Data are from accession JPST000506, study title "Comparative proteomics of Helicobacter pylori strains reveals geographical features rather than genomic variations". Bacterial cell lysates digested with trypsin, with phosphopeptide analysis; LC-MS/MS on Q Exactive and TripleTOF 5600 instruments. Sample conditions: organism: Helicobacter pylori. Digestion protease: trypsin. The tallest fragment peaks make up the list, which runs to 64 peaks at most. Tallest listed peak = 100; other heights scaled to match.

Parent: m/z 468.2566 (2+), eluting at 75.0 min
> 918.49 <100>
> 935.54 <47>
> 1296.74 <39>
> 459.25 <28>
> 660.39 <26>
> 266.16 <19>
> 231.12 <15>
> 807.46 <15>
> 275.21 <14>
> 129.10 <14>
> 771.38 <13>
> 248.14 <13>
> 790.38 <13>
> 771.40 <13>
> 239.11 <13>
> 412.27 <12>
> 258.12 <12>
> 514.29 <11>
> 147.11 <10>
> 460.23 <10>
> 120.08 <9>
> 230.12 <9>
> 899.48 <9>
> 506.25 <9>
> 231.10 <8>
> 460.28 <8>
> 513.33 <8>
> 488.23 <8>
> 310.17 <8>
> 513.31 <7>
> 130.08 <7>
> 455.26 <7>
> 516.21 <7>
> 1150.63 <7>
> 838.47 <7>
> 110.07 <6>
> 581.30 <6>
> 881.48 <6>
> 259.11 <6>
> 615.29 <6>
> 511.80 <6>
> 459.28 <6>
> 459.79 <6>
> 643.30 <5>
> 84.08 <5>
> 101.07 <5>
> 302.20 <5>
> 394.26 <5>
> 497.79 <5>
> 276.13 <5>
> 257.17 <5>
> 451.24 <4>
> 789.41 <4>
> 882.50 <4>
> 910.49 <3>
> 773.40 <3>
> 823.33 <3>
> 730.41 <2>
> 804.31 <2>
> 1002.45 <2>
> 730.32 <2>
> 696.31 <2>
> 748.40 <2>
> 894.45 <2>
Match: QFFTHKK
Probability correct: 0.99
Elemental formula: C45H66N12O10 | Mass error: -4.1 ppm | Bond coverage: 6 of 6 | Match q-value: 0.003 | Neutral mass: 934.499 Da
Annotation:
ion	m/z
p-H2O^2	459.25
y(5)	660.39
y(6)	807.46
y(2)	275.21
y(1)-H2O	129.10
a(2)	248.14
b(6)-H2O	771.40
y(3)	412.27
b(2)-H2O	258.12
y(1)	147.11
Imm-F	120.08
b(4)-H2O	506.25
y(4)	513.31
Imm-H	110.07
b(2)-NH3	259.11
b(5)-H2O	643.30
y(3)-H2O	394.26
b(6)	789.41